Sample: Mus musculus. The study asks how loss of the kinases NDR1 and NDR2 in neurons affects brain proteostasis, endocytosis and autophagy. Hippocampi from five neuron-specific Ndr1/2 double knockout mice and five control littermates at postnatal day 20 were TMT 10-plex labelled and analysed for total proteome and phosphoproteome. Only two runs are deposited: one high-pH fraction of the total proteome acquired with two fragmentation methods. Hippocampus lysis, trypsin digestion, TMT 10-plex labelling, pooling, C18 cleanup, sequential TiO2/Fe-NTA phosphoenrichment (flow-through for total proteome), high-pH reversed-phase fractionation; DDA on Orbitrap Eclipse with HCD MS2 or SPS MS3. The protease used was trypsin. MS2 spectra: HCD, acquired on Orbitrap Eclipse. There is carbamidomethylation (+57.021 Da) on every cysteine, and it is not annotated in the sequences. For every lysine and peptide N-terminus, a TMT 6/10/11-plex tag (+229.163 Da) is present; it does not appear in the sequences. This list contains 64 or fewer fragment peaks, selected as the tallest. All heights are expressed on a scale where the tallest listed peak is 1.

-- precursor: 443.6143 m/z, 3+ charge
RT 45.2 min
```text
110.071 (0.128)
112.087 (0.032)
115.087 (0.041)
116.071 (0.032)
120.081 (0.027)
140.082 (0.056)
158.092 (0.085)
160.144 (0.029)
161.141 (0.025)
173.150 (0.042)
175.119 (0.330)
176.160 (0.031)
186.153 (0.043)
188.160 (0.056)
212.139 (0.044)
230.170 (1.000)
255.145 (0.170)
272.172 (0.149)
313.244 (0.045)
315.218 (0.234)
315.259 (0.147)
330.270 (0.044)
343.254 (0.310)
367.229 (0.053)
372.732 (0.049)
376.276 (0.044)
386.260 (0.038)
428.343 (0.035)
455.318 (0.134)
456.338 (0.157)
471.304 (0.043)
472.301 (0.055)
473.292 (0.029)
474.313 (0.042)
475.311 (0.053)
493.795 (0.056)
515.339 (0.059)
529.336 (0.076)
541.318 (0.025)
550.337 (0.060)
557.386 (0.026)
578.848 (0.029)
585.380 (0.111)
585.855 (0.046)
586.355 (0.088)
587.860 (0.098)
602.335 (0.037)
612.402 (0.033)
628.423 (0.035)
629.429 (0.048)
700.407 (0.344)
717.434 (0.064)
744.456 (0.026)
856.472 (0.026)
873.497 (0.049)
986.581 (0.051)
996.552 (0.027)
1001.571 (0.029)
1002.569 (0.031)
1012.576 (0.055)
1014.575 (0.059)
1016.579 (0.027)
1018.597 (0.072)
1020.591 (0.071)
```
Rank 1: LIEDKPR [0.99]
Molecular formula: C54[13C]8H107N13[15N]2O16; Mass error: -1.4 ppm; Share of listed intensity explained: 67%; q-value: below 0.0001; Organism: Mus musculus; Residues the ladder does not order: none
Fragment assignments:
imm R-NH3	112.087
y1-NH3	158.092
y1	175.119
cleaved tag	230.170
y2-NH3	255.145
y2	272.172
y3(2+)	315.218
a1	315.259
b1	343.254
y4(2+)	372.732
a2	428.343
int KP	455.318
b2	456.338
int DK	473.292
y6(2+)	493.795
b5(2+)	529.336
a3	557.386
b3	585.380
int EDK	602.335
y3-NH3	612.402
y3	629.429
b4	700.407
y4	744.456
y5-NH3	856.472
y5	873.497
y6	986.581